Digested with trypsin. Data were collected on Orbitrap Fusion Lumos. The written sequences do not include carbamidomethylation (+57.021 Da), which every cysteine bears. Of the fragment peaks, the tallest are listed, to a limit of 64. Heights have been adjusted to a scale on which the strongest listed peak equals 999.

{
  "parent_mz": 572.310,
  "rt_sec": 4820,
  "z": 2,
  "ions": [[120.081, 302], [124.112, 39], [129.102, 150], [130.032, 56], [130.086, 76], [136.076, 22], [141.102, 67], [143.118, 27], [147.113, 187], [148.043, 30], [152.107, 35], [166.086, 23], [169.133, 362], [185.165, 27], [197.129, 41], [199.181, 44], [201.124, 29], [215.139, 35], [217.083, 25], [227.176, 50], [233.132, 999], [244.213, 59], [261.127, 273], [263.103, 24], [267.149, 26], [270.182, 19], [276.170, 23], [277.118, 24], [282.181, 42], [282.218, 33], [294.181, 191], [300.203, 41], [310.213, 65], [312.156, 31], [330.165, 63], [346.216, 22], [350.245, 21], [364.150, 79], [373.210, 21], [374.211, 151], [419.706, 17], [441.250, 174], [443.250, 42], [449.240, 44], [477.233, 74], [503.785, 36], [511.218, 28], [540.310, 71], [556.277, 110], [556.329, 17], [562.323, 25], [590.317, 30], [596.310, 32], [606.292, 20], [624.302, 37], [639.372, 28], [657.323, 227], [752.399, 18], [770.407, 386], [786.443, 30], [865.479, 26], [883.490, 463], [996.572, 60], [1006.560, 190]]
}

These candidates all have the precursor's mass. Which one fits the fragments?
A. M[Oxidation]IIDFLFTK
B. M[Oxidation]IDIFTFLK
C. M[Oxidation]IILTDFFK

C fits best. Matching the b and y ions to the spectrum gives 6 for A, 4 for B and 10 for C.

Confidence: 99%
Peak annotations: {"147.113": "y1", "294.181": "y2", "441.250": "y3", "556.277": "y4", "657.323": "y5", "770.407": "y6", "883.490": "y7", "996.572": "y8", "261.127": "b2", "374.211": "b3", "129.102": "y1-H2O", "130.086": "y1-NH3", "276.170": "y2-H2O", "752.399": "y6-H2O", "865.479": "y7-H2O", "197.129": "b2-CH4SO", "310.213": "b3-CH4SO", "639.372": "b6-CH4SO", "786.443": "b7-CH4SO", "233.132": "a2", "346.216": "a3", "540.310": "parent-CH4SO^2", "199.181": "internal-II-CO", "215.139": "internal-LT", "217.083": "internal-TD", "227.176": "internal-II", "263.103": "internal-DF", "312.156": "internal-LTD-H2O", "330.165": "internal-LTD", "364.150": "internal-TDF", "443.250": "internal-ILTD", "477.233": "internal-LTDF", "511.218": "internal-TDFF", "120.081": "imm. F"}